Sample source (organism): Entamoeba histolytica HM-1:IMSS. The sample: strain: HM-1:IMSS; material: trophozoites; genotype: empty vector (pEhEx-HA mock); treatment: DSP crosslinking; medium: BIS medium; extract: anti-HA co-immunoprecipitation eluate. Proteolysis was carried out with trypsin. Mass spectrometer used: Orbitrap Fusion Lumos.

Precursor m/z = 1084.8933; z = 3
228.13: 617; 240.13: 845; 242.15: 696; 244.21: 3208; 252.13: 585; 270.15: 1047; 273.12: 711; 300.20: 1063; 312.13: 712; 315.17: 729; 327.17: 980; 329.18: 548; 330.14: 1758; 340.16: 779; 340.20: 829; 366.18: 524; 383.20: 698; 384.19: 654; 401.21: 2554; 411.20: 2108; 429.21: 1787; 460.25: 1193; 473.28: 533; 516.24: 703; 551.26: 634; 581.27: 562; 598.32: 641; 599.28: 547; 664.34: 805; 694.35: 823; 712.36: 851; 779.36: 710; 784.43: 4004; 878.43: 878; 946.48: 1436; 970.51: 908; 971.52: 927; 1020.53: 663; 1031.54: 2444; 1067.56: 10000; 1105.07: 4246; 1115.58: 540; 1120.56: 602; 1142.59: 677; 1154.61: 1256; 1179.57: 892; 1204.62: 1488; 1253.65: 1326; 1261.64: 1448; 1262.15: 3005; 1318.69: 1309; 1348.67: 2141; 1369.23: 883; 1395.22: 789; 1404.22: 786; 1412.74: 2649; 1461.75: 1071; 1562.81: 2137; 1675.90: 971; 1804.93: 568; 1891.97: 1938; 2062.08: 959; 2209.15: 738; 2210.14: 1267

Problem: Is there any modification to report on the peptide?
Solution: No, none.

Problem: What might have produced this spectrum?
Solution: GGASGVSTINTVFGISEITLSGHPWPQVGVER, almost certain, 99%

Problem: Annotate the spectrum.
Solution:
228.13 IN internal
273.12 b4
312.13 b5-H2O
315.17 NTV internal
329.18 TIN internal
330.14 b5
401.21 a6
411.20 b6-H2O
429.21 b6
460.25 y4
516.24 b7
599.28 b8-H2O
712.36 b9-H2O
784.43 y7
946.48 y17²⁺
970.51 y8
1031.54 y19²⁺
1067.56 y9
1105.07 y20²⁺
1154.61 y21²⁺
1204.62 y10
1253.65 y23-NH3²⁺
1261.64 y11
1262.15 y23²⁺
1318.69 y24²⁺
1348.67 y12
1369.23 y25²⁺
1404.22 y26-NH3²⁺
1412.74 y26²⁺
1461.75 y13
1562.81 y14
1675.90 y15
1804.93 y16
1891.97 y17
2062.08 y19
2209.15 y20
2210.14 y20 M+1

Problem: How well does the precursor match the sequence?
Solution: The calculated m/z equals 1084.8931; accordingly, the error equals +0.2 ppm.

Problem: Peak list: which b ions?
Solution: b4, b5, b6 and b7.

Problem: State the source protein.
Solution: dihydropyrimidine dehydrogenase (NADP(+)) (EHI_012980, C4LX69), residues 642 to 673.